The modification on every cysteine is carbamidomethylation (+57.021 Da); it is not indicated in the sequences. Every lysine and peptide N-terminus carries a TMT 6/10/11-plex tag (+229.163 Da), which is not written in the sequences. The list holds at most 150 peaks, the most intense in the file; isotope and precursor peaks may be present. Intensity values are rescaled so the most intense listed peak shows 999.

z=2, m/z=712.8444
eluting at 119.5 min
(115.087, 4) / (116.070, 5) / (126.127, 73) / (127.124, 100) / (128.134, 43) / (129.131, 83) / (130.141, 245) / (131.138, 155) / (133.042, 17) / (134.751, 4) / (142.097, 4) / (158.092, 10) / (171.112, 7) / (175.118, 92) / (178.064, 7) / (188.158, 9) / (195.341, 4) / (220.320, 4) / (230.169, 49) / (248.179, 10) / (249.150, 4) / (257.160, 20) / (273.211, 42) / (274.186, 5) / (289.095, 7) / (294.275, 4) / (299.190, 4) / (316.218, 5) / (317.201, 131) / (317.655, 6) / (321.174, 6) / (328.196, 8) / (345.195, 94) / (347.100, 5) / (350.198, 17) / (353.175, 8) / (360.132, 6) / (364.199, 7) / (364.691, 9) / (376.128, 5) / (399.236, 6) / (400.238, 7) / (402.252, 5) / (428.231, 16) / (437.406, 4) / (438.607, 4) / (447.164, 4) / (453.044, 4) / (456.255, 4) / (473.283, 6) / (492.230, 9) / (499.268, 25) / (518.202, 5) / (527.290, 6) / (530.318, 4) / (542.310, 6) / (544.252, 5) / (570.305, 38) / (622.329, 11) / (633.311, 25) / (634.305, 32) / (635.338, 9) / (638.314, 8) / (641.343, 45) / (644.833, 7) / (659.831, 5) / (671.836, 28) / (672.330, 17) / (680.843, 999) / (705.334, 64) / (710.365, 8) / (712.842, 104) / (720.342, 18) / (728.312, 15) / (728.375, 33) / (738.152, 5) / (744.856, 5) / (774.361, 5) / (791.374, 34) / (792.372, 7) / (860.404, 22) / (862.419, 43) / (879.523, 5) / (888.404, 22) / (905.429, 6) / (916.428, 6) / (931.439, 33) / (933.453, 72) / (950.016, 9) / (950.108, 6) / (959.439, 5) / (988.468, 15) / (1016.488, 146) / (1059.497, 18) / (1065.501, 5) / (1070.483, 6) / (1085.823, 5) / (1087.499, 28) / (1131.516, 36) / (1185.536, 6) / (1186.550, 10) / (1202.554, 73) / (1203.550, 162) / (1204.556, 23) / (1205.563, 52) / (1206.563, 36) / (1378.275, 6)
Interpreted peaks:
680.843: precursor-CH4SO^2+
130.141: reporter ion
131.138: reporter ion
1016.488: y10-CH4SO
317.201: a1
712.842: precursor^2+
127.124: reporter ion
345.195: b1
175.118: y1
129.131: reporter ion
126.127: reporter ion
933.453: y9
705.334: b5
230.169: tag ion
641.343: b5-CH4SO
128.134: reporter ion
862.419: y8
570.305: b4-CH4SO
791.374: y7
728.375: b6-CH4SO
634.305: b4
1087.499: b9-CH4SO
633.311: y5
499.268: b3-CH4SO
888.404: b7-CH4SO
257.160: y2-NH3
720.342: y6
133.042: imm C(cam)
428.231: b2-CH4SO
158.092: y1-NH3
492.230: b2
328.196: y3-NH3
792.372: y7 iso1
360.132: CQA internal
473.283: y4
916.428: y9-NH3
274.186: y2
376.128: SCQ internal
774.361: b6-H2O
447.164: ASCQ internal
456.255: y4-NH3
Putative peptide: DM[Oxidation]AAASCQAVR
Probability correct: 99%
Modifications: oxidation on M2; Monoisotopic mass: 1423.6751 Da; Error: -0.6 ppm; Share of listed intensity explained: 77%; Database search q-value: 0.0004; Source protein: valine--tRNA ligase (CHLRE_12g537100v5, A0A2K3D577); Residues: 705-715; Species: Chlamydomonas reinhardtii; Measured neutral mass: 1423.674 Da

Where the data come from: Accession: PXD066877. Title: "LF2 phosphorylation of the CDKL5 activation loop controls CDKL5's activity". Material from Chlamydomonas reinhardtii was analysed. Sample conditions: method: TMT 6-plex, Q Exactive Plus. Protease: trypsin. Frag. method: HCD.